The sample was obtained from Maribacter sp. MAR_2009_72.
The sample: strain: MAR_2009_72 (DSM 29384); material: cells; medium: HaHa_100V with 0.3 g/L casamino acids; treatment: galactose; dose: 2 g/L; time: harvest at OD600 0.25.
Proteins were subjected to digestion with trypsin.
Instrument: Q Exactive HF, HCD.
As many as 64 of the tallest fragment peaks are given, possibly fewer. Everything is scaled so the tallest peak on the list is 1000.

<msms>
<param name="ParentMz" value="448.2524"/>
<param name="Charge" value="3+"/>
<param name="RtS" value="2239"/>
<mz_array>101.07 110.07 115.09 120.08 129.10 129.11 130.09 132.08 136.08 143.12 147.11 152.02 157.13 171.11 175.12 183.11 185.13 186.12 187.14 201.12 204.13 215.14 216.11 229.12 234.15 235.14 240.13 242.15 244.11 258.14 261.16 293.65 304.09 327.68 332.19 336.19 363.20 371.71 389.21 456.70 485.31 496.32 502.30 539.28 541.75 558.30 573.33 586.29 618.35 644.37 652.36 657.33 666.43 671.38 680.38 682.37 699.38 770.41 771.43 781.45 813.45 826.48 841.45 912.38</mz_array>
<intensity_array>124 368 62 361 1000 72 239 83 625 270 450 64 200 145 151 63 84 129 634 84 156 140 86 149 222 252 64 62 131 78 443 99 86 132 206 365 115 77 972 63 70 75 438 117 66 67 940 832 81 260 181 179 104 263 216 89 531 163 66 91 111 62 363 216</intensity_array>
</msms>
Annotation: 129.10 (y1-H2O); 129.11 (imm R); 130.09 (y1-NH3); 143.12 (int IG-CO); 147.11 (y1); 157.13 (int IA-CO); 171.11 (int IG); 185.13 (int IA); 186.12 (y2-H2O); 204.13 (y2); 242.15 (int AIG); 261.16 (y3); 293.65 (b5 2+); 332.19 (y4); 389.21 (y5); 502.30 (y6); 558.30 (a5); 573.33 (y7); 586.29 (b5); 644.37 (y8); 671.38 (a6); 699.38 (b6); 770.41 (b7); 813.45 (a8); 841.45 (b8)
Hits:
1) SDRLNIAAIGAGGK | moderate
2) SDRLNLAAIGAGGK | very low